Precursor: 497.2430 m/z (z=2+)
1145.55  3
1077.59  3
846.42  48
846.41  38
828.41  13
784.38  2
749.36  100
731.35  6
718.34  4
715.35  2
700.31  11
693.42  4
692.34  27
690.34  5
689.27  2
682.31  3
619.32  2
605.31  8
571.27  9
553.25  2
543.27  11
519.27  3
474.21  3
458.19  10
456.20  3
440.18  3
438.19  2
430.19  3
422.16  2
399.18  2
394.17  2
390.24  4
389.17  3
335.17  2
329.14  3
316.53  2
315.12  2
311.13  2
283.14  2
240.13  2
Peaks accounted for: 329.14 (internal PGSS); 458.19 (internal PGSSE); 571.27 (internal PGSSEL); 605.31 (y5); 690.34 (a7); 692.34 (y6); 718.34 (b7); 731.35 (y7-H2O); 749.36 (y7); 828.41 (y8-H2O); 846.42 (y8)
What it could be:
  FPGSSELEK 0.99
Modifications: none
Elemental formula: C44H68N10O16
Monoisotopic mass: 992.4815 Da
Precursor mass error: -10.1 ppm
Share of listed intensity explained: 65%
Cleavages seen: 5 of 8
Measured neutral mass: 992.471 Da

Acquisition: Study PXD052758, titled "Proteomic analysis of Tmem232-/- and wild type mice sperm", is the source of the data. Sample from Mus musculus. Enzyme used for proteolysis: trypsin. The peptides were measured on timsTOF Pro. Processing: isotope clusters collapsed and converted to charge 1; other peaks left as measured.